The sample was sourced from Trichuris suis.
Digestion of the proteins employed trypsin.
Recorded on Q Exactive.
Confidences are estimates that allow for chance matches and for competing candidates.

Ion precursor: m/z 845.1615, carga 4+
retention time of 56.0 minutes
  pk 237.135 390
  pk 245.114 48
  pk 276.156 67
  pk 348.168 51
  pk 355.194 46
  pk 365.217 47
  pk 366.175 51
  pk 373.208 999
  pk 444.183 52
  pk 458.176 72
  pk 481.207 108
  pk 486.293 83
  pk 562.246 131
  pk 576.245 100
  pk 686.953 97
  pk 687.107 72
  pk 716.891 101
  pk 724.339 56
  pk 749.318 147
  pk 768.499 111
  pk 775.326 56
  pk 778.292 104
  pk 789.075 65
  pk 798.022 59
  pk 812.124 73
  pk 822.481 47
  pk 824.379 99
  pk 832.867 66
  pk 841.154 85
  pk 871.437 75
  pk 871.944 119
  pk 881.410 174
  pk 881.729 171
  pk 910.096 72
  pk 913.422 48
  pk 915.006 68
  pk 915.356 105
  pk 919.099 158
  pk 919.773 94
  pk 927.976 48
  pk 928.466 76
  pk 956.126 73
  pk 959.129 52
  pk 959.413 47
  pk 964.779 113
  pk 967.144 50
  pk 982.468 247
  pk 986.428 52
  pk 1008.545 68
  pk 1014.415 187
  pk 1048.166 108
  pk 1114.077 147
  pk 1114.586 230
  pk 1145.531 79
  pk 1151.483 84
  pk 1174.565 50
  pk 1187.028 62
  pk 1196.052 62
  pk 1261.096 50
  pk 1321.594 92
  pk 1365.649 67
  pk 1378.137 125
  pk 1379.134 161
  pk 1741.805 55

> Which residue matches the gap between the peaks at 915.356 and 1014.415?
The spacing comes out at 99.059. That corresponds to valine (V), residue mass 99.068.

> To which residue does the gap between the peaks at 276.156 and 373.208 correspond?
Here the gap is 97.052, a match for proline (P) with its residue mass of 97.053.

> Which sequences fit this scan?
HVEDHC(cam)HVHPDADGYRPPVATPPGIHIPEK
Assignment confidence: very high
Competing matches: none found

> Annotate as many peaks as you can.
b2 (237.14), y2 (276.16), b3-H2O (348.17), y3-H2O (355.19), int PPVA (365.22), b3 (366.18), y3 (373.21), b7++ (458.18), b4 (481.21), y4 (486.29), b9++ (576.25), b13++ (775.33), b6 (778.29), b24+++ (881.41), y17++ (915.01), b7 (915.36), b25+++ (919.10), b26+++ (964.78), a8 (986.43), b8 (1014.42), y21++ (1114.08), y21++ iso1 (1114.59), b20++ (1145.53), b9 (1151.48), b21-H2O++ (1187.03), b21++ (1196.05), b24++ (1321.59), b25++ (1378.14)

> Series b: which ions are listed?
b2, b3, b4, b6, b7, b8, b9, b13, b20, b21, b24, b25 and b26.

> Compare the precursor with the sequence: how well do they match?
Calculated m/z: 845.1613; error: +0.3 ppm.

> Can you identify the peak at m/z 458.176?
For m/z 458.176, the assignment is b7++: the first 7 residues (HVEDHCH), charge 2+.

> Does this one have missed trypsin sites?
Missed sites: 0.